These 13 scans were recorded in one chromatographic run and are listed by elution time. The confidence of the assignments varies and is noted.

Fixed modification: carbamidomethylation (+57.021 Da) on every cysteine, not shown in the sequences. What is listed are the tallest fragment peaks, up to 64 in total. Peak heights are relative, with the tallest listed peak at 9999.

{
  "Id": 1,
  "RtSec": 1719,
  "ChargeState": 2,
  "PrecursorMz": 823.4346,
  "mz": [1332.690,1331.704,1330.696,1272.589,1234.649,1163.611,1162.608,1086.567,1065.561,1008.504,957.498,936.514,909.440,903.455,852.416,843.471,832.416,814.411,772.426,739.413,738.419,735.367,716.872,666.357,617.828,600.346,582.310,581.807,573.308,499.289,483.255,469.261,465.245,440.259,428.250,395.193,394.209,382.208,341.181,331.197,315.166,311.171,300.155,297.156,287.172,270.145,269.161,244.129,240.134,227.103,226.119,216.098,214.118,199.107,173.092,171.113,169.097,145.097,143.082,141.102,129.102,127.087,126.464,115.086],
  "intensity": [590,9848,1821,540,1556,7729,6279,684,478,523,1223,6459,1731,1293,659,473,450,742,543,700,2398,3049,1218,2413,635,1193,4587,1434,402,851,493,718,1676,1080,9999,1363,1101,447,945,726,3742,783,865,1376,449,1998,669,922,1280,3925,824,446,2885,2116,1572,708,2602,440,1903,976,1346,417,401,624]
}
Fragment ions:
331.197  y3 +PSK
428.250  y4 +P
499.289  y5 +A
738.419  y8 +PAA
936.514  y10 +PT
1065.561  y11 +E
1162.608  y12 +P
581.807  y12^2
1330.696  y14 +PA
143.082  b2 +AA
214.118  b3 +A
315.166  b4 +T
483.255  b6 +PA
129.102  y1-H2O
297.156  b4-H2O
394.209  b5-H2O
465.245  b6-H2O
115.086  a2
287.172  a4
226.119  internal-AAT-H2O
240.134  internal-PAA
244.129  internal-AAT
270.145  internal-ATP
311.171  internal-PAAA
341.181  internal-AATP
395.193  internal-PAPE
582.310  y12^2 M+1
1163.611  y12 M+1
1331.704  y14 M+1
Possible peptides:
  AAATPAPEPTPAAAPPSK at M+1 - confident, 99%
Matched intensity: 67% | Backbone bonds with an ion: 10 of 17 | Protein's organism: Sordaria macrospora

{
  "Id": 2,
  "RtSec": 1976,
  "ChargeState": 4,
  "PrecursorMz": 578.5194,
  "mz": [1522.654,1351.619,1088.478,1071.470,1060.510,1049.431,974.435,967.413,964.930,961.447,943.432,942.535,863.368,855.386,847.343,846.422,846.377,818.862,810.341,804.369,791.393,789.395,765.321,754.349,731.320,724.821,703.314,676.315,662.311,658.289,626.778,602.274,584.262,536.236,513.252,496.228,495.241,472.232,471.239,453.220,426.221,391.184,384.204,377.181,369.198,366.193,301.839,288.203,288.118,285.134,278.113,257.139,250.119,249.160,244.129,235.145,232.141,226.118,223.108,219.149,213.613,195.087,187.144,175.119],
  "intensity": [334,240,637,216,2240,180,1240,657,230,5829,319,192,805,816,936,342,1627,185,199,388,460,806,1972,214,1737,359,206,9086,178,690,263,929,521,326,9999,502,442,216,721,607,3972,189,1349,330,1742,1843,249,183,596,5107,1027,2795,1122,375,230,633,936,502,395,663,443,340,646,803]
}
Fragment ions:
175.119  y1 +R
232.141  y2 +G
369.198  y3 +H
426.221  y4 +G
213.613  y4^2
513.252  y5 +S
676.315  y6 +Y
789.395  y7 +L
846.422  y8 +G
961.447  y9 +N[+0.9840]
1060.510  y10 +V
855.386  y15^2
285.134  b2 +HF
384.204  b3 +V
471.239  b4 +S
602.274  b5 +M
731.320  b6 +E
974.435  b8 +DK
1088.478  b9 +N
1522.654  b13
943.432  b16^2 +LYS
495.241  y5-H2O
496.228  y5-NH3
846.377  y15-H2O^2
366.193  b3-H2O
453.220  b4-H2O
584.262  b5-H2O
1071.470  b9-NH3
536.236  b9-NH3^2
724.821  b12-NH3^2
257.139  a2
195.087  internal-GH
244.129  internal-DK
250.119  internal-NY-CO
278.113  internal-NY
377.181  internal-NYV
Possible peptides:
  HFVSMEDKNYVN[+0.9840]GLYSGHGR - confident, 99%
Precursor mass error: -0.1 ppm | Matched intensity: 83% | Backbone bonds with an ion: 17 of 19 | Protein's organism: Sordaria macrospora

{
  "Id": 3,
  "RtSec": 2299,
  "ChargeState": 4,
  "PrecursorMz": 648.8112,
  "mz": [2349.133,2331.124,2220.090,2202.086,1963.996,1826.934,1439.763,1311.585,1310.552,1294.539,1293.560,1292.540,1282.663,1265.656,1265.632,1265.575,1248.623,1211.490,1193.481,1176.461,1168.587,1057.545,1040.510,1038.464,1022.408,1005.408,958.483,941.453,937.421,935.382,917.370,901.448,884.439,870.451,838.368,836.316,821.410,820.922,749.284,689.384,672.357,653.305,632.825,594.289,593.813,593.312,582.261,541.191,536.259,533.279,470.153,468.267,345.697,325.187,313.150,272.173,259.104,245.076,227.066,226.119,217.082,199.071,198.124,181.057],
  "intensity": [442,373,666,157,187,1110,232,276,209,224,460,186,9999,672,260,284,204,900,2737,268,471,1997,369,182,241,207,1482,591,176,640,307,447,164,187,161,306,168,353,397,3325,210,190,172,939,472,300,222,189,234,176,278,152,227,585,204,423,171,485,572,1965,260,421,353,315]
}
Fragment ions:
272.173  y2 +PR
689.384  y6
901.448  y8 +PN[+0.9840]
958.483  y9 +G
1057.545  y10 +V
593.312  y11^2 +Q
1282.663  y12 +P
245.076  b2 +ED
1211.490  b13
1310.552  b14 +V
468.267  y4-NH3
672.357  y6-NH3
884.439  y8-NH3
941.453  y9-NH3
1040.510  y10-NH3
1168.587  y11-NH3
1265.632  y12-NH3
2202.086  y23-NH3
2331.124  y24-NH3
227.066  b2-H2O
470.153  b5-H2O
541.191  b6-H2O
749.284  b8-H2O
836.316  b9-H2O
935.382  b10-H2O
1022.408  b11-H2O
1193.481  b13-H2O
1292.540  b14-H2O
217.082  a2
198.124  internal-PQ-CO
226.119  internal-PQ
259.104  internal-SNG
325.187  internal-VPQ
594.289  internal-PQVGPN[+0.9840]
Possible peptides:
  EDEGGAAHSVSNGVPQVGPN[+0.9840]GFGRPR - fairly confident, 90%
Precursor mass error: +1.7 ppm | Matched intensity: 77% | Backbone bonds with an ion: 9 of 25 | Protein's organism: Sordaria macrospora

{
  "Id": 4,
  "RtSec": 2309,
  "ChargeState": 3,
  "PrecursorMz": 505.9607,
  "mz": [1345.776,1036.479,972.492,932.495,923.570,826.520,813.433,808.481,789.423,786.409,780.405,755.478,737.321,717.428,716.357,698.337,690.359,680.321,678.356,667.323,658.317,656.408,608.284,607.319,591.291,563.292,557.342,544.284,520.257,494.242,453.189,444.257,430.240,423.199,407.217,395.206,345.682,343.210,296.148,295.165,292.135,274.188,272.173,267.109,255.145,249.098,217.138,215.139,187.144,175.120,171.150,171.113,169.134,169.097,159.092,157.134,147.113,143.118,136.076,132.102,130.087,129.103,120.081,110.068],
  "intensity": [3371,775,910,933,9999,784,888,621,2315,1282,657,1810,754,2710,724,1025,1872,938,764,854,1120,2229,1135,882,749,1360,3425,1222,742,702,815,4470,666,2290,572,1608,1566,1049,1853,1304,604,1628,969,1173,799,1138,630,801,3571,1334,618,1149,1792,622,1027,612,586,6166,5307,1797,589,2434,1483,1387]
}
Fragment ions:
175.120  y1 +R
272.173  y2 +P
343.210  y3 +A
444.257  y4 +T
557.342  y5 +I
656.408  y6 +V
755.478  y7 +V
826.520  y8 +A
923.570  y9 +P
1345.776  y13
171.113  b2 +GI
690.359  b7
345.682  b7^2
255.145  y2-NH3
143.118  a2
169.097  internal-PA
187.144  internal-IT-CO
215.139  internal-IT
423.199  internal-PSTH
591.291  internal-PSTHPA
Possible peptides:
  GIPSTHPAVVITAPR - confident, 99%
Precursor mass error: +2.2 ppm | Matched intensity: 48% | Backbone bonds with an ion: 10 of 14 | Protein's organism: Sordaria macrospora

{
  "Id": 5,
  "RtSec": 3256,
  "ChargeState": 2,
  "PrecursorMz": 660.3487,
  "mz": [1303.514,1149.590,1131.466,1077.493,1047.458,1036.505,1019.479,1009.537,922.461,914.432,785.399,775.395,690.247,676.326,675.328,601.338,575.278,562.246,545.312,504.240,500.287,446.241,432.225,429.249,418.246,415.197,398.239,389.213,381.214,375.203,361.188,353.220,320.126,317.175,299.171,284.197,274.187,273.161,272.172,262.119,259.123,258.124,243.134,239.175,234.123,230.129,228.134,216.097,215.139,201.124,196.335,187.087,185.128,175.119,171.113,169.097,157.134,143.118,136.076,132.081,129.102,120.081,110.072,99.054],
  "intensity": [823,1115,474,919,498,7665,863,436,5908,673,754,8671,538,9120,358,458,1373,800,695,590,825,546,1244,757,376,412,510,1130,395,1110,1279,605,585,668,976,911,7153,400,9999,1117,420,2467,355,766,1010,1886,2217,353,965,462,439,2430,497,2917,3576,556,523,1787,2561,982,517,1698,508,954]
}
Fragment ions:
175.119  y1 +R
274.187  y2 +V
389.213  y3 +D
504.240  y4 +D
575.278  y5 +A
676.326  y6 +T
775.395  y7 +V
922.461  y8 +F
1036.505  y9 +N
1149.590  y10 +I
171.113  b2 +VA
284.197  b3 +I
398.239  b4 +N
545.312  b5 +F
1019.479  y9-NH3
381.214  b4-NH3
143.118  a2
157.134  internal-AI-CO
185.128  internal-AI
201.124  internal-VT
228.134  internal-IN
234.123  internal-NF-CO
262.119  internal-NF
299.171  internal-AIN
361.188  internal-NFV
375.203  internal-INF
446.241  internal-AINF
120.081  imm F
Possible peptides:
  VAINFVTADDVR - confident, 99%
Precursor mass error: -4.0 ppm | Matched intensity: 63% | Backbone bonds with an ion: 10 of 11 | Protein's organism: Sordaria macrospora

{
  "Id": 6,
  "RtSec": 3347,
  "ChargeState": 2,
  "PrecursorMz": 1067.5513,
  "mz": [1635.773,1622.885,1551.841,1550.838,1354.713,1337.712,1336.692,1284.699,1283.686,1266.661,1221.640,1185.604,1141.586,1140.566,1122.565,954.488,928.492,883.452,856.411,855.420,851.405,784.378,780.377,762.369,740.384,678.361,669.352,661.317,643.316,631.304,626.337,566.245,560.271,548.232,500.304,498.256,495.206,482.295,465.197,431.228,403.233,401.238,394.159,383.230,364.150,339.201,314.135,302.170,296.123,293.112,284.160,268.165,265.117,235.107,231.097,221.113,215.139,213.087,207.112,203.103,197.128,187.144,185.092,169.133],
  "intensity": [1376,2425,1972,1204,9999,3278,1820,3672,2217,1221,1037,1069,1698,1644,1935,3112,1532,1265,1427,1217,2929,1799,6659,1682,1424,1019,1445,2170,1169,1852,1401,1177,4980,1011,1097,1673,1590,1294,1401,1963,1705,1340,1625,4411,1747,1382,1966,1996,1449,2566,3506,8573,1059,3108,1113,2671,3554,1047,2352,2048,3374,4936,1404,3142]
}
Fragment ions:
221.113  y2 +TT
780.377  y7
851.405  y8 +A
215.139  b2 +TI
302.170  b3 +S
401.238  b4 +V
500.304  b5 +V
1283.686  b12
1354.713  b13 +A
1550.838  b15 +PV
203.103  y2-H2O
495.206  y4-H2O
566.245  y5-H2O
762.369  y7-H2O
197.128  b2-H2O
284.160  b3-H2O
383.230  b4-H2O
482.295  b5-H2O
1266.661  b12-NH3
1336.692  b13-H2O
1337.712  b13-NH3
669.352  b13-NH3^2
187.144  a2
207.112  internal-AY-CO
213.087  internal-ET-H2O
231.097  internal-ET
235.107  internal-AY
265.117  internal-YE-CO
268.165  internal-VAP
293.112  internal-YE
339.201  internal-APVA
364.150  internal-AYE
394.159  internal-YET
431.228  internal-PVAY
465.197  internal-AYET
498.256  internal-PETVA
560.271  internal-PVAYE
661.317  internal-PVAYET
1551.841  b15 M+1
Possible peptides:
  TISVVDNKPETVAPVAYETT - fairly confident, 90%
Precursor mass error: +1.8 ppm | Matched intensity: 71% | Backbone bonds with an ion: 8 of 19 | Protein's organism: Sordaria macrospora

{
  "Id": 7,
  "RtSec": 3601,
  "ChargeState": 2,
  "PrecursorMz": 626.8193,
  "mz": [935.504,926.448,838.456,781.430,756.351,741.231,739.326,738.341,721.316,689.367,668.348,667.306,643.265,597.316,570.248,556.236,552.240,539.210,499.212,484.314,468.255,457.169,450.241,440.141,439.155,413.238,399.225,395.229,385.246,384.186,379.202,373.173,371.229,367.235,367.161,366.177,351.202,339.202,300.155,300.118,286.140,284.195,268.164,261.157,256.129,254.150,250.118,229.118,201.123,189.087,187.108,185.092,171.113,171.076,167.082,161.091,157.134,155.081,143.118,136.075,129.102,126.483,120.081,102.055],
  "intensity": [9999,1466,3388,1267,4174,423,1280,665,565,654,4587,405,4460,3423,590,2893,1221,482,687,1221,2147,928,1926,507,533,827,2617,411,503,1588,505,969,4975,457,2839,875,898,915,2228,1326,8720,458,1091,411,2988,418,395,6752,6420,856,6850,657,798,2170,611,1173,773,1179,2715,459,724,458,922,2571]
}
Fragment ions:
379.202  y3 +FGR
450.241  y4 +A
597.316  y5 +F
668.348  y6 +A
781.430  y7 +L
838.456  y8 +G
935.504  y9 +P
468.255  y9^2
189.087  b2 +TS
171.076  b2-H2O
300.118  b3-H2O
161.091  a2
268.164  internal-PGL
339.202  internal-PGLA
366.177  internal-FAF
102.055  imm E
120.081  imm F
Possible peptides:
  TSEPGLAFAFGR - confident, 99%
Precursor mass error: -0.6 ppm | Matched intensity: 32% | Backbone bonds with an ion: 8 of 11 | Protein's organism: Sordaria macrospora

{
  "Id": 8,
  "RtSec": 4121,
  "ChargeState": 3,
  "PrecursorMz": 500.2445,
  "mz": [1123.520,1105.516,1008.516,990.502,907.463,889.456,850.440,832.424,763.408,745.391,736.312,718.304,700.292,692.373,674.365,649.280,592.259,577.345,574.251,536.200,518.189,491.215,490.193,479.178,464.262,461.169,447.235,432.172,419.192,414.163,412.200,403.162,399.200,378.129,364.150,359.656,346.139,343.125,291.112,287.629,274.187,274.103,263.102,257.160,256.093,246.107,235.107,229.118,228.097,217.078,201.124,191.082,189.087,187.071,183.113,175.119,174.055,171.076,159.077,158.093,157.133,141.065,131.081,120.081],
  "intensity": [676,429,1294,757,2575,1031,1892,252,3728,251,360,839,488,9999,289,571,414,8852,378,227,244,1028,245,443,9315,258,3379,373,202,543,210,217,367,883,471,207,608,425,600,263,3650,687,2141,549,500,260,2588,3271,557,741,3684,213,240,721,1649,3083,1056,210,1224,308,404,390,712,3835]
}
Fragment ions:
175.119  y1 +R
274.187  y2 +V
464.262  y3 +W[+3.9949]
577.345  y4 +L
692.373  y5 +D
763.408  y6 +A
850.440  y7 +S
907.463  y8 +G
1008.516  y9 +T
229.118  b2 +LD
491.215  b4 +FD
592.259  b5 +T
649.280  b6 +G
736.312  b7 +S
158.093  y1-NH3
257.160  y2-NH3
447.235  y3-NH3
674.365  y5-H2O
745.391  y6-H2O
832.424  y7-H2O
889.456  y8-H2O
990.502  y9-H2O
1105.516  y10-H2O
574.251  b5-H2O
718.304  b7-H2O
201.124  a2
131.081  internal-TG-CO
141.065  internal-TG-H2O
159.077  internal-TG
187.071  internal-AD
228.097  internal-TGS-H2O
235.107  internal-DF-CO
246.107  internal-TGS
256.093  internal-DTG-H2O
263.102  internal-DF
274.103  internal-DTG
346.139  internal-FDT-H2O
364.150  internal-FDT
378.129  internal-DFD
419.192  internal-DLW[+3.9949]
479.178  internal-DFDT
120.081  imm F
Possible peptides:
  LDFDTGSADLW[+3.9949]VR - fairly confident, 90%
Precursor mass error: +1.1 ppm | Matched intensity: 89% | Backbone bonds with an ion: 10 of 12 | Protein's organism: Sordaria macrospora

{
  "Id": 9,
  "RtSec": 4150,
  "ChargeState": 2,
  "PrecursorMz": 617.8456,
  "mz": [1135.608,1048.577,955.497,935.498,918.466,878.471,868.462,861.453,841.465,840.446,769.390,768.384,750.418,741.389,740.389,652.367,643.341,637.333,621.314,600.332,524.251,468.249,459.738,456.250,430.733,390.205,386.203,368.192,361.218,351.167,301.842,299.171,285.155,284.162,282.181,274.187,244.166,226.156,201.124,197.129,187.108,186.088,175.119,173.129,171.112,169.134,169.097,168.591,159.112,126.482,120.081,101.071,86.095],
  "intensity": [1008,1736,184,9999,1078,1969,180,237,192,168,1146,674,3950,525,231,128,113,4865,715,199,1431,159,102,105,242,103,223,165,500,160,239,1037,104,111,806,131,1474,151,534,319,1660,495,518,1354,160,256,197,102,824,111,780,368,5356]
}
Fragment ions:
175.119  y1 +R
274.187  y2 +V
361.218  y3 +S
524.251  y4 +M[+31.9898]
637.333  y5 +I
750.418  y6 +I
878.471  y7 +Q
935.498  y8 +G
468.249  y8^2
1048.577  y9 +I
1135.608  y10 +S
187.108  b2 +VS
861.453  y7-NH3
430.733  y7-H2O^2
918.466  y8-NH3
459.738  y8-NH3^2
169.097  b2-H2O
282.181  b3-H2O
159.112  a2
171.112  internal-IG
173.129  internal-SI-CO
186.088  internal-GQ
201.124  internal-SI
299.171  internal-IGQ
386.203  internal-SIGQ
390.205  internal-IIM[+31.9898]
86.095  imm L/I
101.071  imm Q
Possible peptides:
  VSIGQIIM[+31.9898]SVR - fairly confident, 90%
Precursor mass error: +1.2 ppm | Matched intensity: 83% | Backbone bonds with an ion: 10 of 10 | Protein's organism: Sordaria macrospora

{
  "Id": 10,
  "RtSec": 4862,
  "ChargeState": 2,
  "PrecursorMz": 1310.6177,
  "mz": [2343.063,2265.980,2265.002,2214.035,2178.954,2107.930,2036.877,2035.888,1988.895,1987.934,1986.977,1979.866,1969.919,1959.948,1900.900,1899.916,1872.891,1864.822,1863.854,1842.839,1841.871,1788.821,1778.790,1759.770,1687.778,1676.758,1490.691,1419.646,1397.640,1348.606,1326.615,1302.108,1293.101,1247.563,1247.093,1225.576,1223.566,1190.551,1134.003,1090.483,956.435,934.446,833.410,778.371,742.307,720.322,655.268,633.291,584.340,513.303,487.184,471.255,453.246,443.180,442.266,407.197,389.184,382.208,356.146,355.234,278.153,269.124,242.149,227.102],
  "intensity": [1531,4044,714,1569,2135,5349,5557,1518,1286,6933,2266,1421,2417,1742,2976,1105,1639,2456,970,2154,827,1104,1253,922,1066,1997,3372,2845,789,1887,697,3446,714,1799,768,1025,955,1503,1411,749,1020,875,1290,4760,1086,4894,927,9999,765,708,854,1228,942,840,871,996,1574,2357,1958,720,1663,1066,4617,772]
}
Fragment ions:
278.153  y2 +MK
407.197  y3 +E
633.291  y5 +PE
720.322  y6 +S
833.410  y7 +L
934.446  y8 +T
1225.576  y11 +SGF
1326.615  y12 +T
1842.839  y17
1979.866  y18 +D[+21.9819]
2036.877  y19 +G
2107.930  y20 +A
2178.954  y21 +A
2265.980  y22 +S
242.149  b3 +GAI
355.234  b4 +I
442.266  b5 +S
513.303  b6 +A
584.340  b7 +A
778.371  b9 +GD[+21.9819]
1223.566  b13
1900.900  b20
1987.934  b21 +S
2214.035  b23 +PE
2343.063  b24 +E
389.184  y3-H2O
1969.919  b21-H2O
1959.948  a21
1302.108  precursor-NH3^2
227.102  internal-PE
356.146  internal-PEE
487.184  internal-PEEM
Possible peptides:
  GAIISAAGDSTWAATSGFTLSPEEMK with a sodium ion in place of a proton (+21.982 Da) (unlocalised) - fairly confident, 90%
Protein's organism: Sordaria macrospora

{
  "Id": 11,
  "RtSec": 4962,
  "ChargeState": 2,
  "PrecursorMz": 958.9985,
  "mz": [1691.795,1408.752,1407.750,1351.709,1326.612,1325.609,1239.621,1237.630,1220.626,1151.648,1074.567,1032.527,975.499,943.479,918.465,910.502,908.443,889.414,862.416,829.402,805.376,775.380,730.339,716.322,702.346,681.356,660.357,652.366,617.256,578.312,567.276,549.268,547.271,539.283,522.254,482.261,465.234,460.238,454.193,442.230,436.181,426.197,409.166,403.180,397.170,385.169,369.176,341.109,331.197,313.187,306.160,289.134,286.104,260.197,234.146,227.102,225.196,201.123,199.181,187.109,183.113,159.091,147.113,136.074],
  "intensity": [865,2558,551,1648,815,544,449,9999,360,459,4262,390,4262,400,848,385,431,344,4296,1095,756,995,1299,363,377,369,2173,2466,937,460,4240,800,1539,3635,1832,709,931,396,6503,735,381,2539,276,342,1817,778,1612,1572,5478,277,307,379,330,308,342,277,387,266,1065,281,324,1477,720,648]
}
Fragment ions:
147.113  y1 +K
234.146  y2 +S
331.197  y3 +P
460.238  y4 +E
547.271  y5 +S
660.357  y6 +L
775.380  y7 +D
862.416  y8 +S
975.499  y9 +I
1074.567  y10 +V
1237.630  y11 +Y
1407.750  y13 +GI
567.276  b6
313.187  y3-H2O
442.230  y4-H2O
549.268  b6-H2O
1239.621  b12-H2O
199.181  a2
539.283  a6
183.113  internal-IS-H2O
201.123  internal-IS
227.102  internal-EP
341.109  internal-D[-18.0106]DAG
397.170  internal-LD[-18.0106]DA
403.180  internal-SDLS
136.074  imm Y
Possible peptides:
  LLD[-18.0106]DAGIYVISDLSEPSK - tentative, 40%
  LLDD[-18.0106]AGIYVISDLSEPSK - tentative, 40%
  another sequence or form - doubtful, 20%
Same sequence; the site is what is uncertain.
Protein's organism: Sordaria macrospora

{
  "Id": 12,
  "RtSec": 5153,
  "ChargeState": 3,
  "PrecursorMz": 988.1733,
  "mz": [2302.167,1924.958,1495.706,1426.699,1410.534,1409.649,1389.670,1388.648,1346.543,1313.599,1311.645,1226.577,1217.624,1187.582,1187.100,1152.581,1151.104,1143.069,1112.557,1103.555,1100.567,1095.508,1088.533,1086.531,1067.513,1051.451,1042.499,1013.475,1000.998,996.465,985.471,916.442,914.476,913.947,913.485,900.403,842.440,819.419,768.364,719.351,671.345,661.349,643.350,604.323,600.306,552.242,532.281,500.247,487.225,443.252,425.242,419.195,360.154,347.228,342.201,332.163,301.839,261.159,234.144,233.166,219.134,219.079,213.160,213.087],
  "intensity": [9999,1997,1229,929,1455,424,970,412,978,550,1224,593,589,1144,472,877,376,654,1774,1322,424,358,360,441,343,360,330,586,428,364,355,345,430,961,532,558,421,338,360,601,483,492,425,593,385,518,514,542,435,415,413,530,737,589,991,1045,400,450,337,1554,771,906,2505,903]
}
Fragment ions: no assignments
Possible peptides: not identified

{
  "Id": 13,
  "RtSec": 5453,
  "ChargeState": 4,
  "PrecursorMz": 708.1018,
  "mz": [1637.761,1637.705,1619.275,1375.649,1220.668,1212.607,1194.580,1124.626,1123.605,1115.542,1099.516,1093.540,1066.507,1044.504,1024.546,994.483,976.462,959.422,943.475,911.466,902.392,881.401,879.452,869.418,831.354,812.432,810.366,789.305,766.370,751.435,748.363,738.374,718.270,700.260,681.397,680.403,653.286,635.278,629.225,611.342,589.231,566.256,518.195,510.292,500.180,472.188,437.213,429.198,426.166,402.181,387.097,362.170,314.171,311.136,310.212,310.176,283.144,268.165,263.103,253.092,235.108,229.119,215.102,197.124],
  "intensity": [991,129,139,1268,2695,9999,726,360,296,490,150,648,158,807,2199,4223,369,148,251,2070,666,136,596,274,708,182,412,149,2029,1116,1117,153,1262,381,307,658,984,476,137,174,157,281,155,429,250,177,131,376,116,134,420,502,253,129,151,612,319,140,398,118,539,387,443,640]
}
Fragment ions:
812.432  y6
943.475  y7 +M
1044.504  y8 +T
1115.542  y9 +A
1212.607  y10 +P
1375.649  y11 +Y
1637.761  y13 +DF
437.213  b4
566.256  b5 +E
653.286  b6 +S
766.370  b7 +L
879.452  b8 +L
994.483  b9 +D
1093.540  b10 +V
1066.507  b19^2
1194.580  y10-H2O
810.366  y13-H2O^2
635.278  b6-H2O
748.363  b7-H2O
976.462  b9-H2O
738.374  a7
215.102  internal-DV
229.119  internal-LD
235.108  internal-DF-CO
253.092  internal-HD
263.103  internal-DF
283.144  internal-FY-CO
311.136  internal-FY
314.171  internal-DVV
362.170  internal-VDF
426.166  internal-DFY
429.198  internal-DVVD
Possible peptides:
  IAHDESLLDVVDFYPATMNEFFKK - confident, 99%
Precursor mass error: +1.8 ppm | Matched intensity: 63% | Backbone bonds with an ion: 15 of 23 | Protein's organism: Sordaria macrospora

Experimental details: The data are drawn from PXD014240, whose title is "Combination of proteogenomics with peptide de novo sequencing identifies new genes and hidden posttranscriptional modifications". The sample originates from Sordaria macrospora. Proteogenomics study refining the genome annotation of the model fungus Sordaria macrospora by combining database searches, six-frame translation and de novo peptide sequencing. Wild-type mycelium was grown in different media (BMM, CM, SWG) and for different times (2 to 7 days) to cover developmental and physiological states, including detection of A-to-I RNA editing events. Sample details: strain: R19027 (wild type); genotype: wild type; genome: PRJNA391581; material: mycelium; time: 7 days; medium: BMM liquid medium; method: trypsin digestion, pH 8. Proteins were proteolysed with trypsin.